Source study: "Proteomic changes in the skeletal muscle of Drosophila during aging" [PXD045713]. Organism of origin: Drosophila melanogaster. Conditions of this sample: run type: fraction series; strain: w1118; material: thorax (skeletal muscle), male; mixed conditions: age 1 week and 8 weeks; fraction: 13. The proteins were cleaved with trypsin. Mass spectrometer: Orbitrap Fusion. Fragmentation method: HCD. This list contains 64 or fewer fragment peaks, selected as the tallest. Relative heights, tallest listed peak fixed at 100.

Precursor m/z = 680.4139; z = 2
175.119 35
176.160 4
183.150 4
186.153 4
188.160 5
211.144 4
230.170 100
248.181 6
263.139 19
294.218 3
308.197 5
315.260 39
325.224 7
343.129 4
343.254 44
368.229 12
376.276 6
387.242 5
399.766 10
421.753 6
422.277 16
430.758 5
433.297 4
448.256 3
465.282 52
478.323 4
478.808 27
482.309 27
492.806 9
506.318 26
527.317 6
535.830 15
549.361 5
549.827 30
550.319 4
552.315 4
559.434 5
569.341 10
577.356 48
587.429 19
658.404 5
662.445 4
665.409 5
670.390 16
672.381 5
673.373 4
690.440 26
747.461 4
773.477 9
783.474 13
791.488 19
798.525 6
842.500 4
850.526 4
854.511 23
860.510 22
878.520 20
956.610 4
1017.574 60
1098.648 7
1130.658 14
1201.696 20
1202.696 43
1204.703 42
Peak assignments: y1 at 175.12 | internal PI-CO at 183.15 | internal PI at 211.14 | intact tag at 230.17 | internal PPI at 308.20 | a1 at 315.26 | b1 at 343.25 | y3-NH3 at 368.23 | y4-NH3 at 465.28 | a2 at 478.32 | y4 at 482.31 | b2 at 506.32 | a3 at 549.36 | y5-NH3 at 552.32 | y5 at 569.34 | b3 at 577.36 | a4 at 662.45 | y6 at 670.39 | b4 at 690.44 | b5-H2O at 773.48 | y7 at 783.47 | b5 at 791.49 | a6 at 850.53 | y8 at 854.51 | b6-H2O at 860.51 | b6 at 878.52 | y9 at 1017.57
Rank 1: [TMT6plex]-IYAITSPPIR
ID confidence: 0.99
Other candidates: none
PTMs: a TMT 6/10/11-plex tag on the N-terminus
Calculated mass: 1358.8125 Da
Error: +0.6 ppm
Intensity explained: 62%
Cleavages seen: 7 of 9
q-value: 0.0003
Taxon: Drosophila melanogaster
Order taken from the database: P7-I9